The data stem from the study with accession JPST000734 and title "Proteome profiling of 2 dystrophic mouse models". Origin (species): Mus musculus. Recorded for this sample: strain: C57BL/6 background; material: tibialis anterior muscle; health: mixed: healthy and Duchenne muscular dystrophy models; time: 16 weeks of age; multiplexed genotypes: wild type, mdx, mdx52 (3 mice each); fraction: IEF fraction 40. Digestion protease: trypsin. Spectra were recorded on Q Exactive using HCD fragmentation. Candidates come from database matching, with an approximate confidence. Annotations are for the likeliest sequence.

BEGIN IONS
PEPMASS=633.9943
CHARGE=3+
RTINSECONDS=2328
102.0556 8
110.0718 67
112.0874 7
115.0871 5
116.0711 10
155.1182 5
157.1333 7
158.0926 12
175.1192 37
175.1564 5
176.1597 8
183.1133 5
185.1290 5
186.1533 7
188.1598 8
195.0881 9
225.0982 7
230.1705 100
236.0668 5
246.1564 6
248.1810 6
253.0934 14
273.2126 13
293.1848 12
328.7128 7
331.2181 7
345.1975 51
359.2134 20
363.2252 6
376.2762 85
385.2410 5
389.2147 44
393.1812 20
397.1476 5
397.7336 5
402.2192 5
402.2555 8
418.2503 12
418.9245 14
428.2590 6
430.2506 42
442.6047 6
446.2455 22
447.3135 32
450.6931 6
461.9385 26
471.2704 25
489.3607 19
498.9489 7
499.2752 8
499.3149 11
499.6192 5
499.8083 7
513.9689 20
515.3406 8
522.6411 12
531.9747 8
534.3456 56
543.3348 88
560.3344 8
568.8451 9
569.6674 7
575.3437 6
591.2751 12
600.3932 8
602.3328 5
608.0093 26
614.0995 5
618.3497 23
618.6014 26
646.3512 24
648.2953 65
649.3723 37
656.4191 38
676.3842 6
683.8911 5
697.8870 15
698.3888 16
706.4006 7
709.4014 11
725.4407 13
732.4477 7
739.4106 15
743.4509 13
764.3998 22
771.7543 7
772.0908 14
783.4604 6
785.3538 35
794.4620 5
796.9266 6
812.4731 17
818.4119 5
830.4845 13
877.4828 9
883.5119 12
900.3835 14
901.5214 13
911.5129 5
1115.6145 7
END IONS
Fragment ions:
mz,ion
102.0556,imm E
110.0718,imm H
112.0874,imm R-NH3
158.0926,y(1)-NH3
175.1192,y(1)
230.1705,tag ion
246.1564,y(2)
331.2181,a(1)
359.2134,b(1)
389.2147,y(3)
393.1812,y(7)^2
397.1476,int DHGS
402.2555,a(2)
430.2506,b(2)
450.6931,y(8)^2
515.3406,a(3)
543.3348,b(3)
591.2751,y(5)
646.3512,b(11)-H2O^2
648.2953,y(6)
656.4191,b(4)
725.4407,b(5)-H2O
743.4509,b(5)
785.3538,y(7)
812.4731,b(6)-H2O
830.4845,b(6)
883.5119,b(7)-H2O
900.3835,y(8)
901.5214,b(7)
1115.6145,b(9)
Match: (+229.16)-EALLSSAVDHGSDE(+14.02)AR - 90%
Formula: C76[13C]4H131N22[15N]O30
Calculated monoisotopic mass: 1898.9537 Da
Share of listed intensity explained: 45%
Cleavages seen: 14 of 15
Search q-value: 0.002
Source protein: T-complex protein 1 subunit beta (Cct2, P80314)
Location: 139-154
Species: Mus musculus
Order not shown by the fragments: S12-D13